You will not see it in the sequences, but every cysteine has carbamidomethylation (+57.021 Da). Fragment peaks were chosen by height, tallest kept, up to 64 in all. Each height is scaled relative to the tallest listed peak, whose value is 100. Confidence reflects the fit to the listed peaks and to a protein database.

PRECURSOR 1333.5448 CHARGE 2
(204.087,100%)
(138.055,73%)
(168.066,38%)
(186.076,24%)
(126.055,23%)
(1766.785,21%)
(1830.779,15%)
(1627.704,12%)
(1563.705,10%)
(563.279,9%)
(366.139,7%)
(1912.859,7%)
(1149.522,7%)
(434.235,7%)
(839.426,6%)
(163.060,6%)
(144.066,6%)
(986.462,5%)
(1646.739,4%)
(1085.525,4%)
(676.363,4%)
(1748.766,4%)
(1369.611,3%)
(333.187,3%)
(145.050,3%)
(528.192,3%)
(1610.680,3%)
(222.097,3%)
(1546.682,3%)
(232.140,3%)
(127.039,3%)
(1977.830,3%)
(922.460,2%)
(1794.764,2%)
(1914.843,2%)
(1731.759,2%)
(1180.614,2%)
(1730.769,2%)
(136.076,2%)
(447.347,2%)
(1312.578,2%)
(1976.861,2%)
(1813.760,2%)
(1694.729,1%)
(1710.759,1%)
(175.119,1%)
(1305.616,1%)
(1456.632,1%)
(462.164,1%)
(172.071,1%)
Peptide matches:
  N(HexNAc2Hex3Fuc1)GSGYYM(ox)YIETTGR - 0.90
Monoisotopic mass: 2665.0735 Da
Bonds covered: 12 of 13
Order not shown by the fragments: N1-G2
Fragment assignments: y1 (175.119); y2 (232.140); y3 (333.187); y4 (434.235); y5 (563.279); y6 (676.363); y7 (839.426); y8 (986.462); y9 (1149.522); y10 (1312.578); y11 (1369.611); y12 (1456.632); b2 (172.071); y8-CH4SO (922.460); y9-CH4SO (1085.525); y11-CH4SO (1305.616); b5-NH3 (462.164); HexNAc fragment oxonium (138.055); HexNAc fragment oxonium (144.066); HexNAc-2H2O oxonium (168.066); HexNAc-H2O oxonium (186.076); HexNAc oxonium (204.087); HexHexNAc oxonium (366.139); Hex2HexNAc oxonium (528.192); Y0 (1627.704); Y1 (1830.779); Imm-Y (136.076)

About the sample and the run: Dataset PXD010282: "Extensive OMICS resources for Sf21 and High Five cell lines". Organisms in this study: Spodoptera frugiperda and Trichoplusia ni. Conditions of this sample: strain: Sf21; material: cells; extract: tryptic peptides, high pH reversed-phase prefractionated; method: MaxQuant Andromeda peak list, HCD FTMS. The protease used was trypsin. Where isotope peaks gave a fragment's charge, it was converted to its singly charged m/z.